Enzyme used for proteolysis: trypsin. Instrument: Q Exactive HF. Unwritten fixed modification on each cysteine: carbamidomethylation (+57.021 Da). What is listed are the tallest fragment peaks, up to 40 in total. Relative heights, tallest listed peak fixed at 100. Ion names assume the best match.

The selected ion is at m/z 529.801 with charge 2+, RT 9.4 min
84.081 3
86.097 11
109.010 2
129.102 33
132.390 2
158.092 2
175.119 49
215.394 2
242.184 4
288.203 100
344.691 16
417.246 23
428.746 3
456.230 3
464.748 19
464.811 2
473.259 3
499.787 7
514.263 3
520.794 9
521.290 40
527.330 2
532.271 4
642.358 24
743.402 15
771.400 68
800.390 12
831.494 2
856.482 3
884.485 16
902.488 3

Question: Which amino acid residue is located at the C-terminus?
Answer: Residue: arginine (R).

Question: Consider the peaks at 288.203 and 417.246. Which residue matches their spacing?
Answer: The gap is 129.043, which matches glutamate (E), residue mass 129.043.

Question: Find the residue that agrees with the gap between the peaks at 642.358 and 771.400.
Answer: The distance between the peaks is 129.042, which fits the residue mass of glutamate (E), 129.043.

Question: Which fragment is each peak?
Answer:
* 175.119 = y1 +R
* 288.203 = y2 +I
* 417.246 = y3 +E
* 532.271 = y4 +D
* 344.691 = y5++ +R
* 473.259 = y7++ +KE
* 242.184 = b2 +IK
* 527.330 = b4 +ER
* 642.358 = b5 +D
* 771.400 = b6 +E
* 884.485 = b7 +I
* 158.092 = y1-NH3
* 514.263 = y4-H2O
* 800.390 = y6-NH3
* 464.748 = y7-NH3++
* 743.402 = a6
* 520.794 = prec-H2O++
* 521.290 = prec-NH3++
* 84.081 = imm. K-NH3
* 86.097 = imm. L/I

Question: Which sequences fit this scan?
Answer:
1) IKERDEIR - 99%

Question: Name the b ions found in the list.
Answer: b2, b4, b5, b6 and b7.

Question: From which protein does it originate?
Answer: Large ribosomal subunit protein uL30 (100122272, A0A7M7QV56), residues 83 to 90.

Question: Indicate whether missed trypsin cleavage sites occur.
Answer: 2 found, after K2 and R4.